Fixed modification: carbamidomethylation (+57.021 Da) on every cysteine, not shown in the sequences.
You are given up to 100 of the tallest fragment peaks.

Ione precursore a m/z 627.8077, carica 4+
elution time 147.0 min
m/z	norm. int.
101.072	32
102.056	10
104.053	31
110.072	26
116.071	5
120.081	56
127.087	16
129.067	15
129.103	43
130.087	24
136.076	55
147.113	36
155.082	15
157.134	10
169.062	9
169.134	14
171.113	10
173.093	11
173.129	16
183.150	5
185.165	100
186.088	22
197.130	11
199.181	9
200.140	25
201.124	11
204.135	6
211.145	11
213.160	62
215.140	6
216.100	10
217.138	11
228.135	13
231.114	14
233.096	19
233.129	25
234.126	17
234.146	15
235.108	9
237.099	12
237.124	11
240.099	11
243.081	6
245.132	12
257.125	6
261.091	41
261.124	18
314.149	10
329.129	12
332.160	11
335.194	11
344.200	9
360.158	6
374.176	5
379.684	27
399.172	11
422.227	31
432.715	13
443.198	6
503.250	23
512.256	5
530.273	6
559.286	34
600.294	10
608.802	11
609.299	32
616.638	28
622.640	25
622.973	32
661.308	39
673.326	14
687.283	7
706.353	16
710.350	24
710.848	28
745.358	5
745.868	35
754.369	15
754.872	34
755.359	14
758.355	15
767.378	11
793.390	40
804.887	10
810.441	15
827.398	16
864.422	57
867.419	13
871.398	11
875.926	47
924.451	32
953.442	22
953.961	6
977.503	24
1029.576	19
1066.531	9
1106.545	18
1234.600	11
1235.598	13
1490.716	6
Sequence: VLMEMGPPYAGQQELASFHSTSK [99%]
Monoisotopic mass: 2507.1825 Da; Precursor error: +7.7 ppm; Protein: Alanine aminotransferase 1 (GPT, P24298)
Assigned peaks:
ion	m/z
y1 +K	147.113
y2 +S	234.146
y3 +T	335.194
y4 +S	422.227
y5 +H	559.286
y6 +F	706.353
y7 +S	793.390
y8 +A	864.422
y8++	432.715
y9 +L	977.503
y10 +E	1106.545
y11 +Q	1234.600
y13++ +GQ	710.350
y14 +A	1490.716
y14++	745.868
y15++ +Y	827.398
y16++ +P	875.926
y17++ +P	924.451
y17+++	616.638
b2 +VL	213.160
b3 +M	344.200
b6 +EMG	661.308
b7 +P	758.355
y1-H2O	129.103
y1-NH3	130.087
y11-H2O++	608.802
y11-NH3++	609.299
y12-NH3++	673.326
y16-NH3++	867.419
a2	185.165
int. GP-CO	127.087
int. AG	129.067
int. GP	155.082
int. GQ	186.088
int. LM-CO	217.138
int. ME-CO	233.096
int. PY-CO	233.129
int. YA	235.108
int. ME-H2O	243.081
int. LM	245.132
int. QQ	257.125
int. ME	261.091
int. PY	261.124
int. GQQ	314.149
int. PYA	332.160
int. LME	374.176
imm Q	101.072
imm E	102.056
imm M	104.053
imm H	110.072
imm F	120.081
imm Y	136.076
y13++ iso1	710.848
y11 iso1	1235.598

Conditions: The sample was prepared from Homo sapiens. Conditions of this sample: method: Q Exactive, LC-MS/MS. Cleavage enzyme: trypsin. Fragmentation | HCD.